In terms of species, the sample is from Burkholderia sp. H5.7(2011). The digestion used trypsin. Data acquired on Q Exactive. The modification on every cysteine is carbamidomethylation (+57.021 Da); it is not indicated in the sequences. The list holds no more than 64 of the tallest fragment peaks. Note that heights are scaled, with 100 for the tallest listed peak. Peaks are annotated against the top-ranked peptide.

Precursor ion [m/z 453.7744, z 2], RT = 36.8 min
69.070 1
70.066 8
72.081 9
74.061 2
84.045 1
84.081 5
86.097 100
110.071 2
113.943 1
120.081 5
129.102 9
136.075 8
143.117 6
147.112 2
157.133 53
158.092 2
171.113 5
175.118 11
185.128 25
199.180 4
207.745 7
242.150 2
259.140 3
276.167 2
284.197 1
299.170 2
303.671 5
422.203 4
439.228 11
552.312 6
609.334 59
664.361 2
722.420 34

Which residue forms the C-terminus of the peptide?
That is arginine (R).

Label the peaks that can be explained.
ion	m/z
T immonium	74.06
L/I immonium	86.10
Y immonium	136.08
internal-IG-CO	143.12
a2	157.13
y1-NH3	158.09
internal-IG	171.11
y1	175.12
b2	185.13
y2-NH3	259.14
y2	276.17
internal-LIG	284.20
y3-NH3	422.20
y3	439.23
y4	552.31
y5	609.33
y6	722.42

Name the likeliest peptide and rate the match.
ALIGIYTR
P(correct): 99%

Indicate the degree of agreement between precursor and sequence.
+0.9 ppm, based on a calculated m/z of 453.7740.

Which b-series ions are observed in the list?
b2.